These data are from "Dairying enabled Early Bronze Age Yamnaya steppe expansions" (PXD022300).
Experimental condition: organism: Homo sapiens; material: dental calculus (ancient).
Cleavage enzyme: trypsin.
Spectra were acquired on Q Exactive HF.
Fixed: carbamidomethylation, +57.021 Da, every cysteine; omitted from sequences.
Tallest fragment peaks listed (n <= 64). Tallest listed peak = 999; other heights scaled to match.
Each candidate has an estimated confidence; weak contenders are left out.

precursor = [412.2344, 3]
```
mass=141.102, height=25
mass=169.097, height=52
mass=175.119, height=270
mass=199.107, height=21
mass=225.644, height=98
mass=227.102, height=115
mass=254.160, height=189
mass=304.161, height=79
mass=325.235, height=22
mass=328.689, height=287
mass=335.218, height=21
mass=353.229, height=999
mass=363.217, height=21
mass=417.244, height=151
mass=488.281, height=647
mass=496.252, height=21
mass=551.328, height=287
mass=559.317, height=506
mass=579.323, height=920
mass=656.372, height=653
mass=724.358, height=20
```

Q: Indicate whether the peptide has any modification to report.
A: The answer is no.

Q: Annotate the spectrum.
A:
175.119  y1
304.161  y2
417.244  y3
488.281  y4
559.317  y5
656.372  y6
328.689  y6²⁺
254.160  b2
353.229  b3
225.644  b4²⁺
579.323  b5
335.218  b3-H2O
325.235  a3
551.328  a5
141.102  PA-CO internal
169.097  PA internal
199.107  PE-CO internal
227.102  PE internal

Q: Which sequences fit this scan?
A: RPVPEPAALER
Chance of being right: 0.99
Runners-up: nothing close

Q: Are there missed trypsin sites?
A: Missed cleavages: none.

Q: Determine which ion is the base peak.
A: m/z 353.229 is assigned as b3, that is, the first 3 residues (RPV), charge 1+.

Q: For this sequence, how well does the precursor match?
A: Calculated m/z 412.2349 implies an error of -1.3 ppm.

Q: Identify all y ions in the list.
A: y1, y2, y3, y4, y5 and y6.